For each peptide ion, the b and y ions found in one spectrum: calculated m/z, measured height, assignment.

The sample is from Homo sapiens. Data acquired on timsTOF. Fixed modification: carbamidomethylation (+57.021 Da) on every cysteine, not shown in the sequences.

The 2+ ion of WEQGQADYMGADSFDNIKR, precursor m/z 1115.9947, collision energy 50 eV
316.129|77 (b2);444.188|57 (b3);501.209|94 (b4);629.268|100 (b5);
645.368|95 (y5);815.332|15 (b7);879.468|65 (y7);994.495|37 (y8);
1065.532|32 (y9);1109.436|18 (b9);1122.554|31 (y10);1253.594|14 (y11)

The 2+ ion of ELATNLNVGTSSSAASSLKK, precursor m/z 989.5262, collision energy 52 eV
388.292|100 (y3);855.457|45 (b8);878.494|58 (y9);912.479|56 (b9);
1123.595|22 (y12);1222.664|55 (y13)

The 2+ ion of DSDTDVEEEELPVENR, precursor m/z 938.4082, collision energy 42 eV
418.204|43 (y3);419.141|58 (b4);517.273|23 (y4);534.168|21 (b5);
614.326|100 (y5);633.236|24 (b6);727.410|33 (y6);762.279|34 (b7);
856.452|86 (y7);891.321|21 (b8);985.495|38 (y8);1020.364|18 (b9);
1114.537|25 (y9);1149.407|4 (b10);1243.580|42 (y10);1457.675|19 (y12)

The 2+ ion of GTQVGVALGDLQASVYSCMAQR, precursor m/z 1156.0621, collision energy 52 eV
386.203|51 (b4);542.293|63 (b6);613.330|100 (b7);665.286|46 (y5);
726.414|46 (b8);752.318|45 (y6);783.436|62 (b9);915.381|51 (y7);
1011.547|57 (b11);1014.450|7 (y8);1101.482|37 (y9);1172.519|34 (y10);
1210.643|67 (b13)

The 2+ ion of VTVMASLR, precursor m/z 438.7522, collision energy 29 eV
201.123|17 (b2);375.235|6 (y3);446.272|20 (y4);577.313|100 (y5);
676.381|35 (y6);777.429|19 (y7)